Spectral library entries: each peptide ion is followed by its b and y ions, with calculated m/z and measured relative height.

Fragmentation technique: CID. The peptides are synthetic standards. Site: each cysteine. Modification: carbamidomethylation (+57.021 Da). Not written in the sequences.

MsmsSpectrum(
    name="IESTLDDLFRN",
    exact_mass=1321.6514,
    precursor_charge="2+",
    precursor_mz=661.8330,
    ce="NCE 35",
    data=[
    (243.13,420,"b2"),
    (289.16,330,"y2"),
    (330.17,120,"b3"),
    (431.21,120,"b4"),
    (436.23,539,"y3"),
    (446.73,20,"y7^2+"),
    (497.25,30,"y8^2+"),
    (540.77,130,"y9^2+"),
    (544.30,270,"b5"),
    (549.31,220,"y4"),
    (595.81,999,"b10^2+"),
    (605.29,290,"y10^2+"),
    (774.35,90,"b7"),
    (779.37,959,"y6"),
    (887.44,120,"b8"),
    (892.45,300,"y7"),
    (993.50,250,"y8"),
    (1034.50,150,"b9"),
    (1080.53,919,"y9"),
    (1190.61,250,"b10"),
    (1209.57,40,"y10")
]
)

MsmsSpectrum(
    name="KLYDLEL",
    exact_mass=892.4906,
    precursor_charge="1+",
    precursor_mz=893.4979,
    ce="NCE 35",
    data=[
    (374.23,20,"y3"),
    (405.25,120,"b3"),
    (520.28,430,"b4"),
    (633.36,599,"b5"),
    (652.32,60,"y5"),
    (762.40,999,"b6"),
    (765.40,50,"y6")
]
)

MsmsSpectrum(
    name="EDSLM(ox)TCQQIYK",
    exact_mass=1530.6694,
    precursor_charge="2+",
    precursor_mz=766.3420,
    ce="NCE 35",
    data=[
    (310.18,370,"y2"),
    (332.11,20,"b3"),
    (423.26,190,"y3"),
    (445.19,40,"b4"),
    (544.25,140,"y8^2+"),
    (551.32,230,"y4"),
    (592.23,140,"b5"),
    (600.79,120,"y9^2+"),
    (644.31,230,"y10^2+"),
    (679.38,230,"y5"),
    (693.28,60,"b6"),
    (839.41,430,"y6"),
    (853.31,20,"b7"),
    (940.46,999,"y7"),
    (981.37,50,"b8"),
    (1087.49,519,"y8"),
    (1109.42,90,"b9"),
    (1200.58,60,"y9"),
    (1222.51,240,"b10"),
    (1287.61,30,"y10"),
    (1385.57,140,"b11")
]
)

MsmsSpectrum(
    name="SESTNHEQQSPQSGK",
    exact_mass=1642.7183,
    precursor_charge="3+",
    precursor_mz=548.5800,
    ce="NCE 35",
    data=[
    (217.08,110,"b2"),
    (457.19,10,"b8^2+"),
    (494.74,10,"y9^2+"),
    (516.28,90,"y5"),
    (521.22,30,"b9^2+"),
    (563.27,20,"y10^2+"),
    (564.73,20,"b10^2+"),
    (603.31,60,"y6"),
    (620.29,30,"y11^2+"),
    (670.81,80,"y12^2+"),
    (714.33,999,"y13^2+"),
    (731.37,30,"y7"),
    (778.85,10,"y14^2+")
]
)

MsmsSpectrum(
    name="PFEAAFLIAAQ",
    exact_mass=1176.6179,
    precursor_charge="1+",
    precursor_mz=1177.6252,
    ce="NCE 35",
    data=[
    (374.17,20,"b3"),
    (445.21,50,"b4"),
    (516.25,80,"b5"),
    (662.39,20,"y6"),
    (663.31,140,"b6"),
    (776.40,370,"b7"),
    (889.48,619,"b8"),
    (960.52,679,"b9"),
    (1031.56,999,"b10")
]
)

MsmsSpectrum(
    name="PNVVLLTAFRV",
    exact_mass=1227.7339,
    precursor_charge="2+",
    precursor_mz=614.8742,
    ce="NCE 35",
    data=[
    (212.10,140,"b2"),
    (274.19,40,"y2"),
    (311.17,220,"b3"),
    (353.72,20,"y6^2+"),
    (410.24,150,"b4"),
    (421.26,160,"y3"),
    (492.29,240,"y4"),
    (509.33,20,"y9^2+"),
    (523.32,260,"b5"),
    (556.33,999,"b10^2+"),
    (593.34,440,"y5"),
    (636.41,190,"b6"),
    (706.42,330,"y6"),
    (737.46,80,"b7"),
    (808.49,80,"b8"),
    (819.51,340,"y7"),
    (918.58,300,"y8"),
    (955.56,30,"b9"),
    (1017.65,130,"y9"),
    (1131.69,20,"y10")
]
)

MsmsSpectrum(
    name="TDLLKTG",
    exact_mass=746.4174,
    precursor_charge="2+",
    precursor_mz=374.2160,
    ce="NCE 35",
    data=[
    (177.09,50,"y2"),
    (217.08,569,"b2"),
    (266.18,30,"y5^2+"),
    (305.18,170,"y3"),
    (330.17,200,"b3"),
    (336.70,20,"b6^2+"),
    (418.27,380,"y4"),
    (443.25,80,"b4"),
    (531.35,999,"y5"),
    (571.34,20,"b5"),
    (646.38,50,"y6"),
    (672.39,10,"b6")
]
)

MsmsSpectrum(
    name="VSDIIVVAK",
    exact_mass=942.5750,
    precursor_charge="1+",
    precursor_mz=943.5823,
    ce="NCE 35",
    data=[
    (302.13,60,"b3"),
    (317.22,150,"y3"),
    (415.22,210,"b4"),
    (416.29,250,"y4"),
    (528.30,719,"b5"),
    (529.37,130,"y5"),
    (627.37,999,"b6"),
    (642.45,270,"y6"),
    (726.44,330,"b7"),
    (757.48,50,"y7"),
    (797.48,250,"b8"),
    (844.51,20,"y8")
]
)

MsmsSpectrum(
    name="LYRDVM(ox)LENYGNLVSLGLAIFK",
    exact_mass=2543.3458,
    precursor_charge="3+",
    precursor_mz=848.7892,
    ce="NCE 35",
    data=[
    (277.15,10,"b2"),
    (294.18,80,"y2"),
    (381.25,20,"y7^2+"),
    (397.70,30,"b6^2+"),
    (407.27,160,"y3"),
    (424.77,80,"y8^2+"),
    (433.26,20,"b3"),
    (454.24,20,"b7^2+"),
    (474.30,50,"y9^2+"),
    (478.30,180,"y4"),
    (518.76,30,"b8^2+"),
    (530.84,30,"y10^2+"),
    (548.28,40,"b4"),
    (575.78,80,"b9^2+"),
    (587.86,50,"y11^2+"),
    (591.39,210,"y5"),
    (616.37,40,"y12^2+"),
    (647.35,50,"b5"),
    (648.41,659,"y6"),
    (657.31,170,"b10^2+"),
    (685.82,130,"b11^2+"),
    (697.91,70,"y13^2+"),
    (742.85,290,"b12^2+"),
    (754.93,80,"y14^2+"),
    (761.49,240,"y7"),
    (794.39,100,"b6"),
    (799.39,999,"b13^2+"),
    (819.45,70,"y15^2+"),
    (875.99,30,"y16^2+"),
    (892.44,180,"b15^2+"),
    (907.47,50,"b7"),
    (947.59,719,"y9"),
    (948.98,500,"b16^2+"),
    (949.51,290,"y17^2+"),
    (977.49,120,"b17^2+"),
    (999.04,20,"y18^2+"),
    (1034.03,90,"b18^2+"),
    (1036.51,100,"b8"),
    (1056.56,40,"y19^2+"),
    (1060.68,270,"y10"),
    (1069.55,330,"b19^2+"),
    (1126.09,370,"b20^2+"),
    (1134.61,50,"y20^2+"),
    (1150.56,110,"b9"),
    (1174.72,90,"y11"),
    (1199.63,150,"b21^2+"),
    (1216.14,30,"y21^2+"),
    (1231.74,180,"y12"),
    (1313.62,50,"b10"),
    (1370.64,60,"b11"),
    (1394.80,30,"y13"),
    (1508.85,20,"y14"),
    (1597.77,20,"b13")
]
)